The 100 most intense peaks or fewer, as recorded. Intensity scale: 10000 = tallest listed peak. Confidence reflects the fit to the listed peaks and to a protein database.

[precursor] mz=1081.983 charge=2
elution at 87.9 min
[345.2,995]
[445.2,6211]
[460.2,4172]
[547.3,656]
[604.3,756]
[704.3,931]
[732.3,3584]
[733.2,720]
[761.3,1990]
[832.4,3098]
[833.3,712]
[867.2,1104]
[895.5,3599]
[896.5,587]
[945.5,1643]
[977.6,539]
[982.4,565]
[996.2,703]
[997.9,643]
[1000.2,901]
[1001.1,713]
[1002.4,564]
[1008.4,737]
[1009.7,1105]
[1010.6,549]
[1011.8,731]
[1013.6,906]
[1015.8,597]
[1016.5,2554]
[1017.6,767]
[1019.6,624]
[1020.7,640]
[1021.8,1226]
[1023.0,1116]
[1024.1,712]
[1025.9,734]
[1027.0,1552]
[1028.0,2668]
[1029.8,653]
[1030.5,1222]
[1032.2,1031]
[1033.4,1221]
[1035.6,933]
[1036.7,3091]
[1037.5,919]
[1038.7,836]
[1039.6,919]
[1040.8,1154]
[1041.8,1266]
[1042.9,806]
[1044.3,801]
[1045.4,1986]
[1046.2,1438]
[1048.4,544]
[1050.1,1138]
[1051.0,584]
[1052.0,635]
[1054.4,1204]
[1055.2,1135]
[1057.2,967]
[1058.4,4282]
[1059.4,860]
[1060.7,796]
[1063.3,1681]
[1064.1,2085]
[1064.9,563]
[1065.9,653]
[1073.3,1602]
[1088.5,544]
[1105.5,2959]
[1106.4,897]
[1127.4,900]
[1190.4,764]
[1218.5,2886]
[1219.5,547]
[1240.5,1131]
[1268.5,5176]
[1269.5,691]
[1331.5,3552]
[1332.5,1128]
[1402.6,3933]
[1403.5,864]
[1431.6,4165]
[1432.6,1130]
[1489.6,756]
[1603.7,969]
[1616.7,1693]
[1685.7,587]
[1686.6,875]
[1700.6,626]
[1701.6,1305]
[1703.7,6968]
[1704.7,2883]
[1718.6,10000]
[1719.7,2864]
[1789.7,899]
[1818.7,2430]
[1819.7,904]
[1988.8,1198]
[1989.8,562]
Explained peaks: 445.2 y5 | 761.3 y8 +SND | 832.4 y9 +A | 945.5 y10 +I | 1105.5 y11 +C[Carbamidomethyl] | 1268.5 y12 +Y | 1431.6 y13 +Y | 1616.7 y15 +GQ | 1703.7 y16 +S | 1818.7 y17 +D | 345.2 b1 +[TMT6plex]-D | 460.2 b2 +D | 547.3 b3 +S | 604.3 b4 +G | 732.3 b5 +Q | 895.5 b6 +Y | 1058.4 b7 +Y | 1218.5 b8 +C[Carbamidomethyl] | 1331.5 b9 +I | 1402.6 b10 +A | 1489.6 b11 +S | 1603.7 b12 +N | 1718.6 b13 +D | 1789.7 b14 +A | 1988.8 b17 +GAA | 1088.5 y11-NH3 | 1685.7 y16-H2O | 1686.6 y16-NH3 | 1700.6 b13-H2O | 1701.6 b13-NH3 | 704.3 a5 | 1190.4 a8 | 1073.3 p-H2O^2+ | 733.2 b5 isotope | 833.3 y9 isotope | 896.5 b6 isotope | 1059.4 b7 isotope | 1106.4 y11 isotope | 1219.5 b8 isotope | 1269.5 y12 isotope | 1332.5 b9 isotope | 1403.5 b10 isotope | 1432.6 y13 isotope | 1704.7 y16 isotope | 1719.7 b13 isotope | 1819.7 y17 isotope | 1989.8 b17 isotope
Candidate sequences: {"[TMT6plex]-DDSGQYYC[Carbamidomethyl]IASNDAGAAR": "secure, 99%"}
Modified residues: a TMT 6/10/11-plex tag on the N-terminus and carbamidomethylation on C8
Molecular formula: C86[13C]4H136N25[15N]O34S
Matched intensity: 65%
Protein: Junctional adhesion molecule C (Jam3, Q9D8B7)
Taxon: Mus musculus
Measured neutral mass: 2161.951 Da
Residues the ladder does not order: G15-A17

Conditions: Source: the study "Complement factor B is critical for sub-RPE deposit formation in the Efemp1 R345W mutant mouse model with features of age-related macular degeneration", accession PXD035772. Species: Mus musculus. Digestion of the proteins employed trypsin. Fragment spectra were generated by CID and measured on Orbitrap Fusion Lumos. The fragment scans are low resolution (about ±0.5 m/z).